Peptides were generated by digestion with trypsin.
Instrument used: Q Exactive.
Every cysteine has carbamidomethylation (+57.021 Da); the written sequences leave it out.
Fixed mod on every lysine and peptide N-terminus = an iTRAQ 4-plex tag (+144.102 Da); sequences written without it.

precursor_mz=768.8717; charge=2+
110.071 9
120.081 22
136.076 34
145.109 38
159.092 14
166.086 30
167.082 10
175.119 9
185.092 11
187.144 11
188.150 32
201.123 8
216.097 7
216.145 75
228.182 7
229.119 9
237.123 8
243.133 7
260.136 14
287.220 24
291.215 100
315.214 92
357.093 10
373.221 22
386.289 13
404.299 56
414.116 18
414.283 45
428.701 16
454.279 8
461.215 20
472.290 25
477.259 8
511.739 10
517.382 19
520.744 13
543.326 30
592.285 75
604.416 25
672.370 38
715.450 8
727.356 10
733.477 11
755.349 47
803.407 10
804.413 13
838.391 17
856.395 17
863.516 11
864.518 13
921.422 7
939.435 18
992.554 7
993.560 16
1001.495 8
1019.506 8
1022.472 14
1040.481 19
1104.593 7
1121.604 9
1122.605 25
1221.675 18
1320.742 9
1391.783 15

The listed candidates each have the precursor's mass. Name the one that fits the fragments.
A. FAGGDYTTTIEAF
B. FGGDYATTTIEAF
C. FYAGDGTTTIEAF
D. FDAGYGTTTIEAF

FAGGDYTTTIEAF, candidate A. Totals of matched b and y ions: 6 for A, 4 for B, 4 for C and 4 for D.

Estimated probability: 99%
Peaks accounted for: {"y1": 166.086, "y2": 237.123, "b4": 477.259, "b5": 592.285, "b6": 755.349, "b7": 856.395, "b7-H2O": 838.391, "b8-H2O": 939.435, "b9-H2O": 1040.481, "a6": 727.356, "immonium F": 120.081, "immonium Y": 136.076, "cleaved tag": 145.109}